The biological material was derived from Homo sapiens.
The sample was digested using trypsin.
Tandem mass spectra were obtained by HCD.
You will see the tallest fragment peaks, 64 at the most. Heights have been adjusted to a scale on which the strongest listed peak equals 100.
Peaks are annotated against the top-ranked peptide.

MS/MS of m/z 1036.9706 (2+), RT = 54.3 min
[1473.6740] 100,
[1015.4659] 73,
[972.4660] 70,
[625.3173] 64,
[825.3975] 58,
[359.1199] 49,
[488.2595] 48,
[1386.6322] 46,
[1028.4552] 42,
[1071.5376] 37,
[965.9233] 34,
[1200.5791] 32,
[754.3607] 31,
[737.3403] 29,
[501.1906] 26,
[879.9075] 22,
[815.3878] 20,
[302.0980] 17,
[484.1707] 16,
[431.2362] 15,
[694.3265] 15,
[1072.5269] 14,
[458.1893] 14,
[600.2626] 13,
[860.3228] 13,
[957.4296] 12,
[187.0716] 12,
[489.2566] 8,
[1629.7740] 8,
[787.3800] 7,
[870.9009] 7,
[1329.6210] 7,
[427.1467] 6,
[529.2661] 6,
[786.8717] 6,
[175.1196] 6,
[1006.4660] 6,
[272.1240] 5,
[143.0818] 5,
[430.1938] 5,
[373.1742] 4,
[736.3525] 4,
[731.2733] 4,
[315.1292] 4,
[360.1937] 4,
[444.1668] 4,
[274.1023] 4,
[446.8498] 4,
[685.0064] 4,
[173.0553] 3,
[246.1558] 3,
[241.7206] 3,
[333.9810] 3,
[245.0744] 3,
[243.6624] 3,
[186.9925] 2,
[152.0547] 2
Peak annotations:
175.12  y(1)
246.16  y(2)
431.24  y(4)
488.26  y(5)
625.32  y(6)
754.36  y(7)
825.40  y(8)
972.47  y(9)
1071.54  y(10)
1200.58  y(11)
1329.62  y(12)
1386.63  y(13)
1473.67  y(14)
737.34  y(14)^2
786.87  y(15)^2
1629.77  y(16)
815.39  y(16)^2
879.91  y(17)^2
965.92  y(19)^2
143.08  b(1)
315.13  b(3)
501.19  b(5)
600.26  b(6)
736.35  y(7)-18
870.90  y(17)-18^2
957.43  y(19)-17^2
1028.46  parent-17^2
173.06  internal-GD
187.07  internal-EG
274.10  internal-SGE
302.10  internal-GDE
359.12  internal-GDEG
373.17  internal-EGVS
787.38  y(15)^2+i
Interpretation: (carb)-VGDEGVSGEEVFAEHGGQAR
Confidence in the match: high, 99%
Modified residues: carbamylation on the N-terminus
Precursor mass error: +3.4 ppm
Source protein: Sarcoplasmic reticulum histidine-rich calcium-binding protein (HRC, P23327)
Taxon: Homo sapiens
Measured neutral mass: 2071.927 Da